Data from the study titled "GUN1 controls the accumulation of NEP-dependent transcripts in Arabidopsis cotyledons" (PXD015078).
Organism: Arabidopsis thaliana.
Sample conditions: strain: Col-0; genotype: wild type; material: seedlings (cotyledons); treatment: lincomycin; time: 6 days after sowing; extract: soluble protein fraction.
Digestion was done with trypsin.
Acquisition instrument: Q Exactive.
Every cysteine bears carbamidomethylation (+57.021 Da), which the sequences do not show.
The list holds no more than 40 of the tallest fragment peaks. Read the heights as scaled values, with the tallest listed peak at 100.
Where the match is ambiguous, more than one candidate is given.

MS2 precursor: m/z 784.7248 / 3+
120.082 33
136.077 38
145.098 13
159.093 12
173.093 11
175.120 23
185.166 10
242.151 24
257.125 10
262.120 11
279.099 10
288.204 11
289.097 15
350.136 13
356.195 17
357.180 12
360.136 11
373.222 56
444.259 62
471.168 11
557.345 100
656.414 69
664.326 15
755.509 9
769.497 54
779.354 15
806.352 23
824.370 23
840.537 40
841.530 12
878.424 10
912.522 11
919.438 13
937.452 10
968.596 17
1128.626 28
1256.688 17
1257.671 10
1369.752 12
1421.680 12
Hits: {"FNIYPDQIPSWLVDFMPNR": "90%"}
Molecular formula: C111H158N26O29S | Theoretical neutral mass: 2351.1409 Da | Mass error: +5.0 ppm | Bonds covered: 5 of 18 | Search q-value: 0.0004 | Measured neutral mass: 2351.153 Da
Fragment assignments:
136.077 Y immonium
120.082 F immonium
175.120 y1
779.354 y6
664.326 y5
159.093 W immonium
262.120 b2
878.424 y7